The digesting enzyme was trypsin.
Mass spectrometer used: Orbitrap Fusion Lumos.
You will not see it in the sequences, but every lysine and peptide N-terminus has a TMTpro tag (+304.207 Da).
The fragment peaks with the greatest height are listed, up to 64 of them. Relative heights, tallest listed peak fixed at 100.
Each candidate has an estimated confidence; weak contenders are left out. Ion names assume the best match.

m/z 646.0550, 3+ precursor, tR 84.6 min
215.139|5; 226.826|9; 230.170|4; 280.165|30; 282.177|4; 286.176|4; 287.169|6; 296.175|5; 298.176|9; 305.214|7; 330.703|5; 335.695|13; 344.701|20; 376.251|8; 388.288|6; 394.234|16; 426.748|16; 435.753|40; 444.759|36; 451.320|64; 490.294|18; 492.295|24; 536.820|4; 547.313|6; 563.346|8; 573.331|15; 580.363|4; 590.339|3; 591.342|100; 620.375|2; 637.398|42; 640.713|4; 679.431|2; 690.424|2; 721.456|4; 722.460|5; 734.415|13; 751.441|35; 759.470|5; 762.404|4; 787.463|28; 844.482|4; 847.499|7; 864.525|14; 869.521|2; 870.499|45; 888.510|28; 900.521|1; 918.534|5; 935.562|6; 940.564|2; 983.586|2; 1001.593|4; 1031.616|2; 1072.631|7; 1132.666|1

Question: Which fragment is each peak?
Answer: [(451.320, "y1"), (637.398, "y2"), (751.441, "y3"), (864.525, "y4"), (935.562, "y5"), (376.251, "b1"), (490.294, "b2"), (591.342, "b3"), (787.463, "b5"), (888.510, "b6"), (1001.593, "b7"), (1072.631, "b8"), (620.375, "y2-NH3"), (734.415, "y3-NH3"), (847.499, "y4-NH3"), (918.534, "y5-NH3"), (1031.616, "y6-NH3"), (1132.666, "y7-NH3"), (573.331, "b3-H2O"), (870.499, "b6-H2O"), (983.586, "b7-H2O"), (563.346, "a3"), (759.470, "a5"), (215.139, "internal TL"), (280.165, "internal TPV-H2O"), (286.176, "internal TLA"), (298.176, "internal TPV"), (305.214, "cleaved tag")]

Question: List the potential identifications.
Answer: ANTPVTLALNWK (prob. 99%)

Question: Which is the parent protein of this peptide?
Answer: Thiamine pyrimidine synthase (nrtA, Q6MLI9), residues 20 to 31.

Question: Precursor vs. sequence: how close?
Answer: The theoretical value, m/z 646.0552, yields a relative error of -0.4 ppm.

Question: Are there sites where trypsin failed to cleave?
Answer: No missed cleavages.

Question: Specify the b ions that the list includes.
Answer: b1, b2, b3, b5, b6, b7 and b8.